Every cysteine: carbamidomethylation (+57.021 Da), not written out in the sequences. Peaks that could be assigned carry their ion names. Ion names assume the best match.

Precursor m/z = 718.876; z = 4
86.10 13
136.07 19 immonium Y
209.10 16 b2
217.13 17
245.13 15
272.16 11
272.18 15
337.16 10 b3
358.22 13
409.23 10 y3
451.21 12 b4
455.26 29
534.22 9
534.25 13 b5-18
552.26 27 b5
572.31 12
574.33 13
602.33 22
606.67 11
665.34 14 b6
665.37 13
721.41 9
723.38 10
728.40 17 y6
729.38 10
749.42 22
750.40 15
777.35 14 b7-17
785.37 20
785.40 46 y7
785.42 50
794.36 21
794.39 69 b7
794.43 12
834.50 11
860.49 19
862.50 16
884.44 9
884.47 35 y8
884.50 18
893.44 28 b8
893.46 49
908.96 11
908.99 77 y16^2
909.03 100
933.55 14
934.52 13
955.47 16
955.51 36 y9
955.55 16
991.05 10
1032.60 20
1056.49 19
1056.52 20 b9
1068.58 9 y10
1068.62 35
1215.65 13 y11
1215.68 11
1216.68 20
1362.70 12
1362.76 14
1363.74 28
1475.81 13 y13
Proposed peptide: AHQNTLEVYPPFLFFLAVGGVYHPR
Posterior probability: 0.99
Bond coverage: 16 of 24 | Protein's organism: Homo sapiens | Stretches of unproven order: A1-H2, P10-F12, L13-F14, G20-Y22, H23-R25

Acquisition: The material is from Homo sapiens. Peptides were generated by digestion with trypsin. The mass spectrometer used for acquisition was TripleTOF 5600.